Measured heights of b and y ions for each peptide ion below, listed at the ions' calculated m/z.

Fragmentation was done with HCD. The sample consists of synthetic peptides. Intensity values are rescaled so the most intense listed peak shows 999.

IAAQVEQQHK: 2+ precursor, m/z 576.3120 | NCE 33
147.113 ... 310 "y1" | 185.128 ... 829 "b2" | 256.166 ... 210 "b3" | 284.172 ... 260 "y2" |
384.224 ... 160 "b4" | 412.230 ... 80 "y3" | 448.733 ... 120 "y7++" | 484.251 ... 629 "y8++" |
519.770 ... 490 "y9++" | 540.289 ... 170 "y4" | 669.331 ... 659 "y5" | 768.400 ... 999 "y6" |
896.458 ... 250 "y7" | 967.496 ... 779 "y8" | 1038.533 ... 290 "y9"

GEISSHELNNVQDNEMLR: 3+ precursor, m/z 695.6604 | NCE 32
175.119 ... 190 "y1" | 187.071 ... 190 "b2" | 288.203 ... 80 "y2" | 300.155 ... 50 "b3" |
387.187 ... 30 "b4" | 419.243 ... 110 "y3" | 453.211 ... 30 "y7++" | 484.228 ... 30 "b9++" |
502.745 ... 10 "y8++" | 541.249 ... 90 "b10++" | 548.286 ... 80 "y4" | 559.767 ... 40 "y9++" |
590.783 ... 50 "b11++" | 611.278 ... 60 "b6" | 662.329 ... 320 "y5" | 712.326 ... 30 "b13++" |
740.321 ... 130 "b7" | 777.356 ... 559 "y6" | 806.381 ... 20 "y13++" | 853.405 ... 150 "b8" |
893.413 ... 20 "y15++" | 905.415 ... 999 "y7" | 967.448 ... 200 "b9" | 1004.483 ... 80 "y8" |
1014.476 ... 20 "y17++" | 1081.491 ... 280 "b10" | 1118.526 ... 30 "y9" | 1180.559 ... 100 "b11" |
1232.569 ... 20 "y10" | 1345.653 ... 10 "y11"

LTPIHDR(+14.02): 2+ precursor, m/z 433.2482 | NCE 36
189.135 ... 519 "y1" | 215.139 ... 110 "b2" | 277.656 ... 120 "y4++" | 304.162 ... 150 "y2" |
326.182 ... 290 "y5++" | 376.706 ... 30 "y6++" | 441.220 ... 999 "y3" | 554.305 ... 410 "y4" |
651.357 ... 589 "y5" | 752.405 ... 10 "y6"

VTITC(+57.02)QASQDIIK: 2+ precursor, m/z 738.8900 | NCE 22
147.113 ... 233 "y1" | 201.123 ... 233 "b2" | 260.197 ... 216 "y2" | 314.207 ... 67 "b3" |
373.281 ... 50 "y3" | 415.255 ... 250 "b4" | 488.308 ... 133 "y4" | 531.766 ... 150 "y9++" |
575.286 ... 50 "b5" | 582.290 ... 466 "y10++" | 616.366 ... 100 "y5" | 638.832 ... 916 "y11++" |
689.356 ... 200 "y12++" | 703.398 ... 450 "y6" | 774.436 ... 516 "y7" | 902.494 ... 400 "y8" |
989.472 ... 67 "b9" | 1062.525 ... 666 "y9" | 1104.499 ... 67 "b10" | 1163.573 ... 999 "y10" |
1217.583 ... 150 "b11" | 1276.657 ... 283 "y11" | 1330.667 ... 150 "b12" | 1377.704 ... 17 "y12"

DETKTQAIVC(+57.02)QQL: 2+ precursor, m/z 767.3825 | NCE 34
132.102 ... 285 "y1" | 245.077 ... 746 "b2" | 260.160 ... 670 "y2" | 346.124 ... 252 "b3" |
387.685 ... 132 "b7++" | 388.219 ... 209 "y3" | 444.227 ... 165 "b8++" | 474.219 ... 165 "b4" |
548.250 ... 450 "y4" | 575.267 ... 362 "b5" | 647.318 ... 99 "y5" | 701.835 ... 66 "b12++" |
703.326 ... 362 "b6" | 774.363 ... 999 "b7" | 887.447 ... 768 "b8" | 986.515 ... 505 "b9" |
1146.546 ... 99 "b10"

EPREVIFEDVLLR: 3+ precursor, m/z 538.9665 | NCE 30
175.119 ... 170 "y1" | 250.681 ... 30 "y4++" | 288.203 ... 230 "y2" | 306.161 ... 30 "b5++" |
362.703 ... 20 "b6++" | 401.287 ... 519 "y3" | 436.237 ... 40 "b7++" | 446.250 ... 60 "y7++" |
500.355 ... 400 "y4" | 512.246 ... 50 "b4" | 558.272 ... 20 "b9++" | 611.315 ... 460 "b5" |
615.382 ... 999 "y5" | 724.399 ... 569 "b6" | 743.425 ... 40 "y12++" | 744.425 ... 719 "y6" |
871.467 ... 150 "b7" | 891.493 ... 579 "y7" | 1000.510 ... 20 "b8" | 1004.578 ... 30 "y8" |
1115.537 ... 90 "b9" | 1214.605 ... 10 "b10"

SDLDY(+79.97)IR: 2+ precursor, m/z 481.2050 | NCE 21
175.119 ... 50 "y1" | 203.066 ... 440 "b2" | 288.203 ... 110 "y2" | 316.150 ... 150 "b3" |
380.175 ... 779 "y5++" | 431.177 ... 70 "b4" | 437.689 ... 70 "y6++" | 531.233 ... 340 "y3" |
646.260 ... 999 "y4" | 674.207 ... 30 "b5" | 759.344 ... 879 "y5" | 874.371 ... 70 "y6"

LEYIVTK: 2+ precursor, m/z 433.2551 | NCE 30
147.113 ... 140 "y1" | 243.134 ... 450 "b2" | 248.160 ... 549 "y2" | 347.229 ... 500 "y3" |
406.197 ... 210 "b3" | 460.313 ... 190 "y4" | 623.376 ... 999 "y5" | 752.419 ... 589 "y6"

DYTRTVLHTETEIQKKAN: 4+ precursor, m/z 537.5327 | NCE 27
133.061 ... 333 "y1" | 351.219 ... 333 "y6++" | 433.561 ... 333 "y11+++" | 493.756 ... 166 "b8++" |
537.962 ... 999 "y14+++" | 581.309 ... 500 "y10++" | 649.839 ... 333 "y11++" | 723.847 ... 500 "b12++" |
849.446 ... 166 "b7"

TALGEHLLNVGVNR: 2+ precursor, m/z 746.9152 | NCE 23
173.092 ... 120 "b2" | 175.119 ... 132 "y1" | 286.176 ... 60 "b3" | 289.162 ... 132 "y2" |
445.252 ... 373 "y4" | 472.240 ... 144 "b5" | 511.299 ... 361 "y9++" | 544.320 ... 169 "y5" |
575.820 ... 84 "y10++" | 604.331 ... 541 "y11++" | 658.363 ... 470 "y6" | 660.873 ... 999 "y12++" |
696.391 ... 72 "y13++" | 722.383 ... 505 "b7" | 771.447 ... 722 "y7" | 835.467 ... 349 "b8" |
884.531 ... 493 "y8" | 949.510 ... 132 "b9" | 1021.590 ... 493 "y9" | 1048.579 ... 229 "b10" |
1150.633 ... 72 "y10" | 1204.668 ... 84 "b12" | 1207.654 ... 193 "y11"

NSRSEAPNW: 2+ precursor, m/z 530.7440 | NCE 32
202.082 ... 10 "b2" | 205.097 ... 330 "y1" | 319.140 ... 120 "y2" | 323.151 ... 30 "b6++" |
358.183 ... 60 "b3" | 371.678 ... 100 "b7++" | 416.193 ... 280 "y3" | 428.699 ... 10 "b8++" |
445.215 ... 30 "b4" | 487.230 ... 30 "y4" | 574.258 ... 470 "b5" | 645.295 ... 999 "b6" |
742.348 ... 30 "b7" | 856.391 ... 509 "b8" | 859.406 ... 10 "y7"